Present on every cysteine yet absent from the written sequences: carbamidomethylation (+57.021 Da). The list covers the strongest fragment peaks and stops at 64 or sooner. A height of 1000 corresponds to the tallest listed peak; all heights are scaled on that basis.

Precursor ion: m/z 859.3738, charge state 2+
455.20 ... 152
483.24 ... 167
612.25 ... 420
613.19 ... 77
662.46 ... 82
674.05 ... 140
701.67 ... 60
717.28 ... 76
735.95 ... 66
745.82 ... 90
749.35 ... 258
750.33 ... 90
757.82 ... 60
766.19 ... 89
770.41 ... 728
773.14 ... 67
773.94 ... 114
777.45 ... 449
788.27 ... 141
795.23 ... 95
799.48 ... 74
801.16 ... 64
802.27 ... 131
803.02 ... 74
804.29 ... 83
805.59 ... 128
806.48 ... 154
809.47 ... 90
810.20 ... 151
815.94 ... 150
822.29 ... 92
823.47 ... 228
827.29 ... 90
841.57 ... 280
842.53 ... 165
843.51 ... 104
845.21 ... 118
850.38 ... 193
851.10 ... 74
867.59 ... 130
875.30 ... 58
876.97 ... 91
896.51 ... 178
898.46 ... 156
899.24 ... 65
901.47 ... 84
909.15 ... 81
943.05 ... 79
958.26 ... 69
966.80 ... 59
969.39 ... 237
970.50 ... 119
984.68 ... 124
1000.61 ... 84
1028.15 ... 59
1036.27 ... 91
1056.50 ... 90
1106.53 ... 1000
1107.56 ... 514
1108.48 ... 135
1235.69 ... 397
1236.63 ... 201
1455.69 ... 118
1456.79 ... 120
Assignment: DM(ox)GYEPLFSWEEAK - 0.99
Formula: C78H108N16O26S; Mass error: -0.6 ppm; From protein: 3 beta-hydroxysteroid dehydrogenase/Delta 5-->4-isomerase (HSD3B, O46516); Protein positions: 337-350; Observed mass: 1716.733 Da
Peak annotations: a4 at 455.20, b4 at 483.24, b5 at 612.25, b5 isotope at 613.19, y5 at 662.46, y6 at 749.35, y6 isotope at 750.33, b7-H2O at 804.29, b7 at 822.29, precursor-H2O++ at 850.38, y7 at 896.51, b8 at 969.39, b8 isotope at 970.50, b9 at 1056.50, y9 at 1106.53, y9 isotope at 1107.56, y10 at 1235.69, y10 isotope at 1236.63, y12 at 1455.69, y12 isotope at 1456.79

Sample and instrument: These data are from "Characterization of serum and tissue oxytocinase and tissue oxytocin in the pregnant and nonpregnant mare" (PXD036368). The material is from Equus caballus. Digestion: trypsin. Spectra were acquired on Orbitrap Fusion. Fragment masses are of low resolution, good to about 0.5 m/z.